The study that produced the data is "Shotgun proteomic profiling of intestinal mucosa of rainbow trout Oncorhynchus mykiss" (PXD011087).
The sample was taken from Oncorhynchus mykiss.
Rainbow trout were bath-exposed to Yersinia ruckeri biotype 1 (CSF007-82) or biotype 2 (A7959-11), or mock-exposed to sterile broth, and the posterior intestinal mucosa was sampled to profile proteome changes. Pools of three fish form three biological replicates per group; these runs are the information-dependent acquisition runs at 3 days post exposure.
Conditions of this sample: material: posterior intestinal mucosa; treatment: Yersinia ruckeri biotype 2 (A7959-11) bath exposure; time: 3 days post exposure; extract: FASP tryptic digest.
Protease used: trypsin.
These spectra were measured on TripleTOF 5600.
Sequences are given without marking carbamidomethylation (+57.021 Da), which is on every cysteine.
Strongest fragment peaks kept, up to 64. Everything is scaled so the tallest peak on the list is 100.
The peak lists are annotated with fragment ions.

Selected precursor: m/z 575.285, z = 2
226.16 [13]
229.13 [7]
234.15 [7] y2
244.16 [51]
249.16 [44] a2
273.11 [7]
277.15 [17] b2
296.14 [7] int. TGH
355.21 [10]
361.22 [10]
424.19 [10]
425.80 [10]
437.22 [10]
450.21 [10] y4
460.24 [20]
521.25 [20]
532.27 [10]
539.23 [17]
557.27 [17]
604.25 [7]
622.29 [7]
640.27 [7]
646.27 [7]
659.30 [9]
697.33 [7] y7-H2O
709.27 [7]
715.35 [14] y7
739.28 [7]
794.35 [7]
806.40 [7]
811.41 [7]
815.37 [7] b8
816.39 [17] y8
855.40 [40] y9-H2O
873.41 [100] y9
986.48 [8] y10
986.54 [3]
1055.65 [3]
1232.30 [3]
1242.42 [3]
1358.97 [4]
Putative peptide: YIGTGHADTSK
Conf.: fairly confident
Modifications: none
Chemical formula: C49H76N14O18
Monoisotopic mass: 1148.5462 Da
Intensity explained: 48%
Backbone bonds with an ion: 7 of 10
From protein: Splicing factor 3B subunit 5 (SF3B5, C1BIE1)
Position in protein: 18-28
Taxon: Oncorhynchus mykiss
Measured neutral mass: 1148.555 Da